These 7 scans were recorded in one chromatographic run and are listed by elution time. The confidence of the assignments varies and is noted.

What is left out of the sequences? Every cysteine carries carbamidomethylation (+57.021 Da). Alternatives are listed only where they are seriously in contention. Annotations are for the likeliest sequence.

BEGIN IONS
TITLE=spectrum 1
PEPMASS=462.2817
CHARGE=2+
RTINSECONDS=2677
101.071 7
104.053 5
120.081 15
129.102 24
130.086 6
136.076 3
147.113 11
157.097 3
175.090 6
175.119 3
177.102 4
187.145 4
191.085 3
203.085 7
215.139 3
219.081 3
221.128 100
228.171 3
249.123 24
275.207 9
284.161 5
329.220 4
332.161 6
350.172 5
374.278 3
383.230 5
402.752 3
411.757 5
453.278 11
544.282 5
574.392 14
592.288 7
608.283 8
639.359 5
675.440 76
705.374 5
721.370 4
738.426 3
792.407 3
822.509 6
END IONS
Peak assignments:
m/z 221.128: a2
m/z 675.440: y6
m/z 129.102: y1-H2O
m/z 249.123: b2
m/z 120.081: imm(F)
m/z 574.392: y5
m/z 147.113: y1
m/z 453.278: parent-H2O^2+
m/z 275.207: y2
m/z 130.086: y1-NH3
m/z 822.509: y7
m/z 332.161: b3-H2O
m/z 350.172: b3
m/z 411.757: y7^2+
m/z 329.220: y6-H2O^2+
m/z 187.145: internal-TI-CO
m/z 215.139: internal-TI
m/z 374.278: y3
m/z 402.752: y7-H2O^2+
m/z 228.171: internal-VK
Ranked matches:
1. TFTISVKK 0.85
Formula: C43H74N10O12; Matched intensity: 78%

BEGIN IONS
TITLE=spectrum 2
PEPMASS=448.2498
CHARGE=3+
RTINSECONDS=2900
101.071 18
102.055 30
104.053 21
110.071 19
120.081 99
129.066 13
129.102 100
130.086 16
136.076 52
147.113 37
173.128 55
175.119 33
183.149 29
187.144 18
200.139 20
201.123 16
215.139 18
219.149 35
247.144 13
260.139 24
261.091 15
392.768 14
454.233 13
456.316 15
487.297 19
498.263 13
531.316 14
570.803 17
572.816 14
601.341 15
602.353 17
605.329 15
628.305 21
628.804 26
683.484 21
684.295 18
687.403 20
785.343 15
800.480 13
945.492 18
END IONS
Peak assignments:
m/z 129.102: y1-H2O
m/z 147.113: y1
m/z 102.055: imm(E)
m/z 628.305: b5
m/z 187.144: y3^2+
m/z 101.071: a1
m/z 602.353: y5
m/z 130.086: y1-NH3
Ranked matches:
1. QQKNELDNLLK 0.75

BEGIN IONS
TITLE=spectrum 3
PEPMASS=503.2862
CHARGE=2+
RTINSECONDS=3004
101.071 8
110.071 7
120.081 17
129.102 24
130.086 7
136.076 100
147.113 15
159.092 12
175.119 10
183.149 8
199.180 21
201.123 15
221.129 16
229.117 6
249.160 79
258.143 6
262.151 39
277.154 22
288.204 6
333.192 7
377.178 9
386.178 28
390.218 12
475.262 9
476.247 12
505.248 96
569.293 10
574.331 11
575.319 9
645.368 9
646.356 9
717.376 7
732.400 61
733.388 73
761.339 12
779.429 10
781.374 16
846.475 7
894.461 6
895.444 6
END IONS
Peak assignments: none
Ranked matches: none found

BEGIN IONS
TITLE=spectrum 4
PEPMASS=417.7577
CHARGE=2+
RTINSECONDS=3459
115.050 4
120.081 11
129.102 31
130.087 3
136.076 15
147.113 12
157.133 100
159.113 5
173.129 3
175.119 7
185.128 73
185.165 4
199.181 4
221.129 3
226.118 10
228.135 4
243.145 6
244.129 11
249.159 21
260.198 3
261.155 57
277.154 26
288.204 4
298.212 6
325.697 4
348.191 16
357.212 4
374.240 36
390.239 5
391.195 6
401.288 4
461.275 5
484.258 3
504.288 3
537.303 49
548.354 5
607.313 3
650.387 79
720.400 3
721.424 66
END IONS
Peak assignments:
m/z 157.133: a2
m/z 650.387: y5
m/z 185.128: b2
m/z 721.424: y6
m/z 261.155: y2
m/z 537.303: y4
m/z 374.240: y3
m/z 129.102: y1-H2O
m/z 277.154: internal-LY
m/z 249.159: internal-LY-CO
m/z 348.191: internal-ALY
m/z 136.076: imm(Y)
m/z 147.113: y1
m/z 244.129: y2-NH3
m/z 243.145: y2-H2O
m/z 298.212: b3
m/z 391.195: internal-YIN
m/z 461.275: b4
m/z 390.239: internal-LYI
m/z 325.697: y5^2+
m/z 228.135: internal-IN
m/z 357.212: y3-NH3
m/z 130.087: y1-NH3
Ranked matches:
1. LALYINK 0.95
Formula: C40H67N9O10; Matched intensity: 89%

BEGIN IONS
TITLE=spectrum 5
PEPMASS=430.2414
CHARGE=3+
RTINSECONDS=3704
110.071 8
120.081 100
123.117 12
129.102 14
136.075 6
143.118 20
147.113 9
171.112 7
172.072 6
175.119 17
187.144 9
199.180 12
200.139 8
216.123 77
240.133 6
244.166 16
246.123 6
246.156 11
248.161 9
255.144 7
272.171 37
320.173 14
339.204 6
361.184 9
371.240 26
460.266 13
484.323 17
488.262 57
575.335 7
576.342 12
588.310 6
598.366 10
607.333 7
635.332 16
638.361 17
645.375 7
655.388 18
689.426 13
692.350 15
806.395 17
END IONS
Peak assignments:
m/z 272.171: y2
m/z 175.119: y1
m/z 200.139: a2
m/z 255.144: y2-NH3
m/z 588.310: y11^2+
m/z 136.075: imm(Y)
Ranked matches:
1. LNIGGAYITNPR 0.40
2. GIESNGIGLSLTK 0.10
Likely also present: RYPAFGNLVPR (3+), giving b2 320.173, y3 371.240, y4 484.323, b4 488.262, y5 598.366, b5 635.332, y6 655.388, b6 692.350, b7 806.395

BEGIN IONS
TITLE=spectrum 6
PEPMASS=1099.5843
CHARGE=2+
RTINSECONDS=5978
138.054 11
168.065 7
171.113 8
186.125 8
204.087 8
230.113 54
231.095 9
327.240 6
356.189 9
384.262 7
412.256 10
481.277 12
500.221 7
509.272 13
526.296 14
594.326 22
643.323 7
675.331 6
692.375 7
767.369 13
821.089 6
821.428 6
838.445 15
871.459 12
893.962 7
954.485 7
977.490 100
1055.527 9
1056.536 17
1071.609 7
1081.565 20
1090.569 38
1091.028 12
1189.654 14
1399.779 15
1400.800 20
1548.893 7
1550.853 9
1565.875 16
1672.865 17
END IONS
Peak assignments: none
Ranked matches: no reliable match

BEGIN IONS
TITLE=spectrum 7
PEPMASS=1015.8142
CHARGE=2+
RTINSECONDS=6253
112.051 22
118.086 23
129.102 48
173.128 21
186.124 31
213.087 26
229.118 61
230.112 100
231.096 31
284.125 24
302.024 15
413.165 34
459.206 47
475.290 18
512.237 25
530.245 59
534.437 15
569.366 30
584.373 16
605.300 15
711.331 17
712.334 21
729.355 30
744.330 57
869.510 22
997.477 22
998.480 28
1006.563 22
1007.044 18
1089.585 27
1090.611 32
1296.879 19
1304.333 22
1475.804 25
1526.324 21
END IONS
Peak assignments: none
Ranked matches: no confident match

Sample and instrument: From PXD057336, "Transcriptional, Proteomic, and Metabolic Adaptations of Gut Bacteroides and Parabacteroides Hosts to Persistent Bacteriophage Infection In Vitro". Proteolysis was carried out with trypsin. The instrument in this experiment was Orbitrap Exploris 480; ions were fragmented by HCD.